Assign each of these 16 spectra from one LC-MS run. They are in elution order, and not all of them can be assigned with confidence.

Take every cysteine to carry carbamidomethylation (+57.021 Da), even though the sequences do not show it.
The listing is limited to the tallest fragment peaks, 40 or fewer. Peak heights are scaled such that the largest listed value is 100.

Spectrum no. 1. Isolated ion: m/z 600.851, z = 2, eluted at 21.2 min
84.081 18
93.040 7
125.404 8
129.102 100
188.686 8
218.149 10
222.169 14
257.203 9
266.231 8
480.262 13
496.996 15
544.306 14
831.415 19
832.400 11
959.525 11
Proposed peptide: KILEREDVAK
ID confidence: about even
Measured neutral mass: 1199.687 Da
Peak assignments:
218.149 → y2
959.525 → y8
480.262 → y8^2
129.102 → y1-18
84.081 → imm(K-17)

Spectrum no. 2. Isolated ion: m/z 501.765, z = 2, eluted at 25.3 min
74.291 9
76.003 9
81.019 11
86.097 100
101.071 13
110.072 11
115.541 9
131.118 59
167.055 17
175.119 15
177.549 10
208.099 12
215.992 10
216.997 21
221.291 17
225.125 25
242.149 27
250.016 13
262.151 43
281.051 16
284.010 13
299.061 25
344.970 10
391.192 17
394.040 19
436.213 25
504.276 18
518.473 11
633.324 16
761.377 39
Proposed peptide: LQQEIESR
ID confidence: almost certain
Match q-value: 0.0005; Measured neutral mass: 1001.515 Da; Order taken from the database: L1-Q2
Peak assignments:
175.119 → y1
262.151 → y2
391.192 → y3
504.276 → y4
633.324 → y5
761.377 → y6
242.149 → b2
436.213 → y7-18^2
225.125 → b2-17
86.097 → imm(L/I)
101.071 → imm(Q)

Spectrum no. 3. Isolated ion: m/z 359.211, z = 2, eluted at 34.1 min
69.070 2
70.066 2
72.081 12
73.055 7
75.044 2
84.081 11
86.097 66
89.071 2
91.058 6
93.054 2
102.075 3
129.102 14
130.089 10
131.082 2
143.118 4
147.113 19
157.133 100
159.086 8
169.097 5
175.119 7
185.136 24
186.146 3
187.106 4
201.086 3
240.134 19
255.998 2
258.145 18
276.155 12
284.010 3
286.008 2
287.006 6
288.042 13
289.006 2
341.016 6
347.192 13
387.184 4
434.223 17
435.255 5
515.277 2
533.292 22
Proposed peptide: AIVSAEK
ID confidence: almost certain
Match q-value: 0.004; Measured neutral mass: 716.407 Da; Order taken from the database: A1-I2
Peak assignments:
147.113 → y1
276.155 → y2
347.192 → y3
434.223 → y4
533.292 → y5
129.102 → y1-18
258.145 → y2-18
515.277 → y5-18
157.133 → a2
169.097 → int. VS-18
187.106 → int. VS
201.086 → int. AE
387.184 → int. VSAE
72.081 → imm(V)
84.081 → imm(K-17)
86.097 → imm(L/I)

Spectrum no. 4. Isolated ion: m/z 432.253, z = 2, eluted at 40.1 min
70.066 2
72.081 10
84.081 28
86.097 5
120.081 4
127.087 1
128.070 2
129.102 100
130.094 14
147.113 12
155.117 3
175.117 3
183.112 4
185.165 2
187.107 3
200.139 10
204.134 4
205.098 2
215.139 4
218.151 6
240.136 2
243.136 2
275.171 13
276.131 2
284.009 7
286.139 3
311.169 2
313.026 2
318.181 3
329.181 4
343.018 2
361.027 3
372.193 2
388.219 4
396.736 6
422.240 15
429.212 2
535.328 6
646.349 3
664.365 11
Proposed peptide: AKEIFGAK
ID confidence: almost certain
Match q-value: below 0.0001; Measured neutral mass: 862.491 Da; Order taken from the database: none
Peak assignments:
147.113 → y1
218.151 → y2
275.171 → y3
422.240 → y4
535.328 → y5
664.365 → y6
396.736 → y7^2
200.139 → b2
329.181 → b3
646.349 → b6
129.102 → y1-18
388.219 → y7-17^2
183.112 → b2-17
311.169 → b3-18
318.181 → int. IFG
84.081 → imm(K-17)
86.097 → imm(L/I)
120.081 → imm(F)

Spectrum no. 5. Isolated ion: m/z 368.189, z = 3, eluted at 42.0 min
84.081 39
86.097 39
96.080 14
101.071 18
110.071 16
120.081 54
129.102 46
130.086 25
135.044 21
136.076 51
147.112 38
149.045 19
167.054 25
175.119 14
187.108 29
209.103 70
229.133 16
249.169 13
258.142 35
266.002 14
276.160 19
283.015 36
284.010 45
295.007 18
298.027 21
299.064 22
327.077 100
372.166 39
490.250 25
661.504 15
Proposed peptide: AHYLGADVEK
ID confidence: almost certain
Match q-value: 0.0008; Measured neutral mass: 1101.545 Da; Order taken from the database: A1-H2, L4-A6, D7-V8
Peak assignments:
147.112 → y1
276.160 → y2
490.250 → y4
209.103 → b2
372.166 → b3
129.102 → y1-18
130.086 → y1-17
258.142 → y2-18
84.081 → imm(K-17)
86.097 → imm(L/I)
110.071 → imm(H)
136.076 → imm(Y)

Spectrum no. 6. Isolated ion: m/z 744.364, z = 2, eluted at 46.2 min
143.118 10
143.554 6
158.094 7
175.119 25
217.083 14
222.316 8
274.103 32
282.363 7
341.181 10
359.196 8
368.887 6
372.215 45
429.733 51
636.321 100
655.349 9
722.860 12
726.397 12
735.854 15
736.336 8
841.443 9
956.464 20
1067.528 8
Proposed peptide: TDGLQDDANRLNR
ID confidence: highly likely
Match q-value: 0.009; Measured neutral mass: 1486.713 Da; Order taken from the database: T1-D2, L4-D6, A8-N12
Peak assignments:
175.119 → y1
372.215 → y6^2
429.733 → y7^2
636.321 → y11^2
217.083 → b2
274.103 → b3
158.094 → y1-17
726.397 → y6-17
841.443 → y7-17
956.464 → y8-17
735.854 → precursor-17^2

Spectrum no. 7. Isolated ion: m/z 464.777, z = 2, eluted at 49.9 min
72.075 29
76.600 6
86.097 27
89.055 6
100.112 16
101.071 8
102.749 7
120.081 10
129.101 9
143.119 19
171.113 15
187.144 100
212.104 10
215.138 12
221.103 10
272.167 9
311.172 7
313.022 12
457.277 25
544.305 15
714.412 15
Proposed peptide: TLGISPNVK
ID confidence: highly likely
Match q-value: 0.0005; Measured neutral mass: 927.539 Da; Order taken from the database: T1-L2, G3-I4, P6-K9
Peak assignments:
457.277 → y4
544.305 → y5
714.412 → y7
215.138 → b2
129.101 → y1-18
187.144 → a2
143.119 → int. LG-28
171.113 → int. LG
212.104 → int. PN
311.172 → int. PNV
86.097 → imm(L/I)

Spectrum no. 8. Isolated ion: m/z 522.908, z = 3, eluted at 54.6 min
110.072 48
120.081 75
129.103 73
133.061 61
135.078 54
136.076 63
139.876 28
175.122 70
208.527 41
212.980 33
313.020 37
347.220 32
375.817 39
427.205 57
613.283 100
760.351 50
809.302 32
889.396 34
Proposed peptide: KTGDYNQFWHDR
ID confidence: highly likely
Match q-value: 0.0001; Measured neutral mass: 1565.702 Da; Order taken from the database: K1-Q7, H10-D11
Peak assignments:
175.122 → y1
427.205 → y3
613.283 → y4
760.351 → y5
110.072 → imm(H)
120.081 → imm(F)
136.076 → imm(Y)

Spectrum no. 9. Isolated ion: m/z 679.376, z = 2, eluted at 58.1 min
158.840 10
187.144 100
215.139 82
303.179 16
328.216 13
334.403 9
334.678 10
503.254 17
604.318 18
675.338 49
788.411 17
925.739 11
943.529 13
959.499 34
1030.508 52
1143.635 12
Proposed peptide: TLIAGNIATAEGAR
ID confidence: almost certain
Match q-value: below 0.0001; Measured neutral mass: 1356.737 Da; Order taken from the database: T1-L2, G5-N6, A8-T9, A10-E11, G12-R14
Peak assignments:
303.179 → y3
503.254 → y5
675.338 → y7
788.411 → y8
959.499 → y10
1030.508 → y11
215.139 → b2
328.216 → b3
187.144 → a2

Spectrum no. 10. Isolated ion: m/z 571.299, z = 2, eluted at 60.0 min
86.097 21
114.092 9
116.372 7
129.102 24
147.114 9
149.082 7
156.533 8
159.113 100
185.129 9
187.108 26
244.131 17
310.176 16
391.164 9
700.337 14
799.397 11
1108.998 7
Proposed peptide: SVGVVFQDYK
ID confidence: almost certain
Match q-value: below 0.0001; Measured neutral mass: 1140.583 Da; Order taken from the database: S1-V2, F6-D8
Peak assignments:
147.114 → y1
310.176 → y2
700.337 → y5
799.397 → y6
187.108 → b2
244.131 → b3
129.102 → y1-18
159.113 → a2
391.164 → int. FQD

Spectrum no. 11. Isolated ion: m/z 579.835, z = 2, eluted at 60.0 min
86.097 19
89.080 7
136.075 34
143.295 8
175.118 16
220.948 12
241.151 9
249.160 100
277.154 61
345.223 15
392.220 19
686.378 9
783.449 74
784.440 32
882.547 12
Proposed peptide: LYVPNQVGIR
ID confidence: highly likely
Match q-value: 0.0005; Measured neutral mass: 1157.655 Da; Order taken from the database: L1-Y2, P4-V7, G8-I9
Peak assignments:
175.118 → y1
345.223 → y3
783.449 → y7
277.154 → b2
249.160 → a2
86.097 → imm(L/I)
136.075 → imm(Y)

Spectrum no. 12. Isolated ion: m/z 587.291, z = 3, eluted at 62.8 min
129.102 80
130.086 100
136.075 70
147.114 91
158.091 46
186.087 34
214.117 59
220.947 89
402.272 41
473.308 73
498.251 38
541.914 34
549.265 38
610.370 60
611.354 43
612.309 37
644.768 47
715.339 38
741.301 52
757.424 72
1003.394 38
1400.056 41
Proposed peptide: NAM(ox)HGVDYVFHAAALK
ID confidence: highly likely
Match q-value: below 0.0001; Measured neutral mass: 1758.851 Da; Order taken from the database: N1-A2, M3-D7, Y8-V9, A13-L15
Peak assignments:
147.114 → y1
402.272 → y4
473.308 → y5
610.370 → y6
757.424 → y7
186.087 → b2
741.301 → b7
129.102 → y1-18
130.086 → y1-17
158.091 → a2
214.117 → int. AAA
136.075 → imm(Y)

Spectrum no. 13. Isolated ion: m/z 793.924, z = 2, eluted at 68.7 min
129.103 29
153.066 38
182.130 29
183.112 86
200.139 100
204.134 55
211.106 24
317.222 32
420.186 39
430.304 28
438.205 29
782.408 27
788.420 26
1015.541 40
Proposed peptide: QVGSTVNLENDILGK
ID confidence: highly likely
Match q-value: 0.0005; Measured neutral mass: 1585.833 Da; Order taken from the database: Q1-V6, N7-L8, E9-D11, G14-K15
Peak assignments:
204.134 → y2
317.222 → y3
430.304 → y4
788.420 → y7
1015.541 → y9
129.103 → y1-18
211.106 → b2-17
782.408 → b8-17
200.139 → a2

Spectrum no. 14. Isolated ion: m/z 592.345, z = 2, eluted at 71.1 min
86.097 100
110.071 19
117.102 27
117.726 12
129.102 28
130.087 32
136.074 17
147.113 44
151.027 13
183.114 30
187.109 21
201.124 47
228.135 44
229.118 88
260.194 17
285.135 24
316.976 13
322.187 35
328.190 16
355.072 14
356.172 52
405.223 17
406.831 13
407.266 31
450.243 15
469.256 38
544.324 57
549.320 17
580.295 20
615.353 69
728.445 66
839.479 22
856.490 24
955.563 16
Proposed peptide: LDVQIAHFLK
ID confidence: almost certain
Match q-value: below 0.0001; Measured neutral mass: 1182.675 Da; Order taken from the database: L1-D2
Peak assignments:
147.113 → y1
260.194 → y2
407.266 → y3
544.324 → y4
615.353 → y5
728.445 → y6
856.490 → y7
955.563 → y8
229.118 → b2
328.190 → b3
129.102 → y1-18
130.087 → y1-17
839.479 → y7-17
201.124 → a2
228.135 → int. VQ
285.135 → int. HF
322.187 → int. IAH
356.172 → int. AHF
450.243 → int. QIAH
469.256 → int. IAHF
86.097 → imm(L/I)
110.071 → imm(H)

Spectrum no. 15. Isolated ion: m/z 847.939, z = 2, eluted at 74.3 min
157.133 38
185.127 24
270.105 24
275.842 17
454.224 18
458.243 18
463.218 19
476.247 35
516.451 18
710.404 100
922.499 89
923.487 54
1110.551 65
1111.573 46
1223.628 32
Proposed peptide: ALGTELGMPDHIVWR
ID confidence: highly likely
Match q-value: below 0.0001; Measured neutral mass: 1693.863 Da; Order taken from the database: A1-L2, G3-E5, G7-D10, H11-R15
Peak assignments:
710.404 → y5
1110.551 → y9
1223.628 → y10
185.127 → b2
454.224 → b5-18
157.133 → a2

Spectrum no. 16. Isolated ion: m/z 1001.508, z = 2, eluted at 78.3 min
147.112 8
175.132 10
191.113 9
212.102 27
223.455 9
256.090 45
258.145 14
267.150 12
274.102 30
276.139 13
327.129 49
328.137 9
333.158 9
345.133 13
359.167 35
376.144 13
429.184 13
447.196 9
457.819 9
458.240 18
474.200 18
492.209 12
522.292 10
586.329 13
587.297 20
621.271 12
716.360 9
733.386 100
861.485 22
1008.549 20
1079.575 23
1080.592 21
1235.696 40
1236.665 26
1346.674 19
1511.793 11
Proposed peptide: DGTAFFQGVAFKPNFVEK
ID confidence: almost certain
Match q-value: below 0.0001; Measured neutral mass: 2001.001 Da; Order taken from the database: D1-T3, A4-F5, F6-V9, P13-N14, F15-E17
Peak assignments:
147.112 → y1
522.292 → y4
733.386 → y6
861.485 → y7
1008.549 → y8
1079.575 → y9
274.102 → b3
492.209 → b5
258.145 → y2-18
716.360 → y6-17
256.090 → b3-18
327.129 → b4-18
474.200 → b5-18
621.271 → b6-18
212.102 → int. PN
333.158 → int. FQG
359.167 → int. PNF
458.240 → int. PNFV

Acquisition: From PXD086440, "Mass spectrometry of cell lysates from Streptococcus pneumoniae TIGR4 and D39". Species in the dataset: Streptococcus pneumoniae TIGR4 and Streptococcus pneumoniae D39. The peptides result from digestion with trypsin. Run on Q Exactive HF.